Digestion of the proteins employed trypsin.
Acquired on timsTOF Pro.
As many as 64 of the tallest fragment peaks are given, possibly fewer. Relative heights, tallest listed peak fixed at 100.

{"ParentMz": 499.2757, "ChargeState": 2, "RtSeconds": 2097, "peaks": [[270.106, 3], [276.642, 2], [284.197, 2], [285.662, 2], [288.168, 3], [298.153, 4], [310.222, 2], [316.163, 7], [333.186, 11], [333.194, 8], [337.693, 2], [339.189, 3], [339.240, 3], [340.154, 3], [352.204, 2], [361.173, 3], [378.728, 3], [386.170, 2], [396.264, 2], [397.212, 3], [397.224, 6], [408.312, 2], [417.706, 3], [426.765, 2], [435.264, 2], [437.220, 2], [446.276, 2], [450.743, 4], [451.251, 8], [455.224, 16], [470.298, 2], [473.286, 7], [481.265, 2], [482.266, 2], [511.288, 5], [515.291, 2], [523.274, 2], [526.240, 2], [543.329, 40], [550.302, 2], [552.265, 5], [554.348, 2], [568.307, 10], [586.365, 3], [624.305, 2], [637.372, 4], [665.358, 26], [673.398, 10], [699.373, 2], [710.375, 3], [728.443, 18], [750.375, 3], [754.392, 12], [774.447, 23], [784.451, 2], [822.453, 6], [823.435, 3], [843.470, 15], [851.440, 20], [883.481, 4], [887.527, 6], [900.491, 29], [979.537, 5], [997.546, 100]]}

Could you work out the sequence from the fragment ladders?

At charge 2+, a precursor m/z of 499.2757 gives a neutral mass of 996.537 Da.

Take water plus a proton (19.018) as the start and read the y series from the C-terminus:
y2 333.194: +314.176 = maybe K + W; order not shown
y3 446.276: +113.082 = L/I
y4 543.329: +97.053 = P
y6 728.443: +185.114 = maybe G + K; order not shown
y7 843.470: +115.027 = D
y8 900.491: +57.021 = G
Delta (MH+ - last y): 97.05 = P

The b-ion series, read from the N-terminus, with a start of 1.007 (one proton):
b? 270.106: +269.099 = a stretch of undetermined residues
b? 455.224: +185.118 = maybe G + K; order not shown
b? 665.358: +210.134 = maybe L/I + P; order not shown
b? 851.440: +186.082 = W
End of the b ladder to MH+ - H2O: 128.09 = K

Result: PGD(185.118 Da)PLWK, incomplete where a mass is shown. I and L are not distinguished.

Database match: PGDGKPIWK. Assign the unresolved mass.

185.118: GK, 185.116 by calculation
Calculated mass 996.539 Da; observed 996.537 Da.

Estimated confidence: confident, 99%
Peak labels:
ion	m/z
b(3)	270.106
b(6)²⁺	276.642
y(2)-NH3	316.163
b(7)²⁺	333.186
y(2)	333.194
KPI internal	339.240
PIW internal	397.224
b(8)-NH3²⁺	417.706
y(3)	446.276
b(5)	455.224
y(4)	543.329
b(7)	665.358
y(6)	728.443
y(7)	843.470
b(8)	851.440
y(8)	900.491
precursor	997.546